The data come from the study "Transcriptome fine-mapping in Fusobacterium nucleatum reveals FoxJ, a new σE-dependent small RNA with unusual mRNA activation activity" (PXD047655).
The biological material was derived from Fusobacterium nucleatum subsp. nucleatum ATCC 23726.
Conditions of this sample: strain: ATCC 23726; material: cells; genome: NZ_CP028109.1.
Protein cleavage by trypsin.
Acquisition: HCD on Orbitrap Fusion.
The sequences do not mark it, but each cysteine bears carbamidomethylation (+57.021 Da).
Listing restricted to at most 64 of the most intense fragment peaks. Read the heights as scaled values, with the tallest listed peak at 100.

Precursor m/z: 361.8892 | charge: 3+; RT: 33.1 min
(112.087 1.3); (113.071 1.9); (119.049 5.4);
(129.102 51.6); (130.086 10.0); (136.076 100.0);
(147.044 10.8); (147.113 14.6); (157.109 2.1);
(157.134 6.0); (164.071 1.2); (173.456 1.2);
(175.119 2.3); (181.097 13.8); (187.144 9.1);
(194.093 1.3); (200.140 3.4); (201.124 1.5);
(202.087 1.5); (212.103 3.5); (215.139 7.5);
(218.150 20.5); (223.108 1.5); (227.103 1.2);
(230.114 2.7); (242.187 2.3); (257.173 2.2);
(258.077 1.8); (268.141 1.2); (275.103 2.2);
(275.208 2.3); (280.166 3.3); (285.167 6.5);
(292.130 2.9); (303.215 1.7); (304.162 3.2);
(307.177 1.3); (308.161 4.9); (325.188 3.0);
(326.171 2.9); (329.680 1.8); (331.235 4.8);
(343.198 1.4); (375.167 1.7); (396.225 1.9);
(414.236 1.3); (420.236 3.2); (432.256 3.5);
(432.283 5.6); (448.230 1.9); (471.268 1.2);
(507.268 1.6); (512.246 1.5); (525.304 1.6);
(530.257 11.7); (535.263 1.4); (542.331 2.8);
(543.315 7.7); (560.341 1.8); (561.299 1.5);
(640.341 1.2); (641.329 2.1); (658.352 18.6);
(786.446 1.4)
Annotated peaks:
147.113: y(1) +K
303.215: y(2) +R
432.256: y(3) +E
561.299: y(4) +E
658.352: y(5) +P
329.680: y(5)^2
786.446: y(6) +K
129.102: y(1)-H2O
130.086: y(1)-NH3
640.341: y(5)-H2O
641.329: y(5)-NH3
157.134: a(2)
542.331: parent^2
112.087: immonium R-NH3
Matches: {"IALKPEERK": "very high, 99%"}
Mods: none; Theoretical neutral mass: 1082.6448 Da; Explained intensity: 29%; Cleavages seen: 6 of 8; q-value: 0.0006; Stretches of unproven order: I1-L3